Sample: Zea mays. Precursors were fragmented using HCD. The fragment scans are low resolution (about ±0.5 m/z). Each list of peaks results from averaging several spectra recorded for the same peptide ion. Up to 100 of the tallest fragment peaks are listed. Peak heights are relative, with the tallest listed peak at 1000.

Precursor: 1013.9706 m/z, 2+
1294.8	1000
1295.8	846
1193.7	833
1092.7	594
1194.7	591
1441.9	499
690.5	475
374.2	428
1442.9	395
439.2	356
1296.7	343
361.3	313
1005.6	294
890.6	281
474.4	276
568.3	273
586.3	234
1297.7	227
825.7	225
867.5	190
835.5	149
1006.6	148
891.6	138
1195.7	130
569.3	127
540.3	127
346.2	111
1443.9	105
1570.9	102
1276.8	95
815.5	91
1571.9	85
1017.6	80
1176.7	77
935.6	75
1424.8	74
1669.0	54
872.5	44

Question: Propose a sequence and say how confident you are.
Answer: EDDPEFTTSDTVSELTIK - 99%

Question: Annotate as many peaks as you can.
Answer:
y3: 361.3
b4-H2O: 439.2
y4: 474.4
b5-H2O: 568.3
b5-H2O isotope: 569.3
b5: 586.3
y6: 690.5
y15-H2O++: 825.7
y8-H2O: 872.5
y8: 890.6
y8 isotope: 891.6
b8: 935.6
y9: 1005.6
y9 isotope: 1006.6
y10: 1092.7
y11-NH3: 1176.7
y11: 1193.7
y11 isotope: 1194.7
y12-H2O: 1276.8
y12: 1294.8
y12 isotope: 1295.8
y13-NH3: 1424.8
y13: 1441.9
y13 isotope: 1442.9
y14: 1570.9
y14 isotope: 1571.9